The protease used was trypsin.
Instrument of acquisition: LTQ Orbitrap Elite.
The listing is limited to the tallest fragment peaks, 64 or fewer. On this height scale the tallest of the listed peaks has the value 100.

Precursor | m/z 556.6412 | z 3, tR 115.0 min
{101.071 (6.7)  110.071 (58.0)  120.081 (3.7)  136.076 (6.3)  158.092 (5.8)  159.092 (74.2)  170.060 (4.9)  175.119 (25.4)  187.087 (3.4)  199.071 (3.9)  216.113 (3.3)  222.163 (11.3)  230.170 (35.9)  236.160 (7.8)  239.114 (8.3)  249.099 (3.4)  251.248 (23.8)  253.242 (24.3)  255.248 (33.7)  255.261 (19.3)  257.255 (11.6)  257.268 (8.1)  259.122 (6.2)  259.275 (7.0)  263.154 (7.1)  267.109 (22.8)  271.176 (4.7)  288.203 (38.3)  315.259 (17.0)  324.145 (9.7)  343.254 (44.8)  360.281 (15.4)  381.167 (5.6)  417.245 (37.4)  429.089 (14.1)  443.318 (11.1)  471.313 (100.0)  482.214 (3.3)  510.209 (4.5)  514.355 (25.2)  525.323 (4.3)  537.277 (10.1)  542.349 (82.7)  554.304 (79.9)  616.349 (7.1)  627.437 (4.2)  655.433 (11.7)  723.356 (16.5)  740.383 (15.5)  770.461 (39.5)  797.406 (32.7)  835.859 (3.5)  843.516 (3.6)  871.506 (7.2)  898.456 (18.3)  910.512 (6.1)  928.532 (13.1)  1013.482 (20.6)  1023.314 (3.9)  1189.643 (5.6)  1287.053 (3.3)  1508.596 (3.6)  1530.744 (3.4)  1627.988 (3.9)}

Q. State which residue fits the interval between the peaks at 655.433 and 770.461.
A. Between the peaks lies a gap of 115.028, matching aspartate (D), for which the residue mass is 115.027.

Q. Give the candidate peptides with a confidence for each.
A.
- (+229.16)-LQALDTGWHELR | 0.99

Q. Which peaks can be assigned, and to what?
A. 101.071 [immonium Q] | 110.071 [immonium H] | 158.092 [y(1)-17] | 159.092 [immonium W] | 175.119 [y(1)] | 230.170 [tag ion] | 239.114 [int. HE-28] | 249.099 [int. HE-18] | 267.109 [int. HE] | 271.176 [y(2)-17] | 288.203 [y(2)] | 315.259 [a(1)] | 324.145 [int. WH] | 343.254 [b(1)] | 381.167 [int. GWH] | 417.245 [y(3)] | 443.318 [a(2)] | 471.313 [b(2)] | 482.214 [int. TGWH] | 510.209 [int. GWHE] | 514.355 [a(3)] | 525.323 [b(3)-17] | 537.277 [y(4)-17] | 542.349 [b(3)] | 554.304 [y(4)] | 627.437 [a(4)] | 655.433 [b(4)] | 723.356 [y(5)-17] | 740.383 [y(5)] | 770.461 [b(5)] | 797.406 [y(6)] | 843.516 [a(6)] | 871.506 [b(6)] | 898.456 [y(7)] | 910.512 [b(7)-18] | 928.532 [b(7)] | 1013.482 [y(8)]

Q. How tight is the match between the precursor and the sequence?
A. The m/z should be 556.6404 in theory, so the error is +1.4 ppm.

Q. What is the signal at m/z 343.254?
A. m/z 343.254 = b(1); the first residue (L), charge 1+.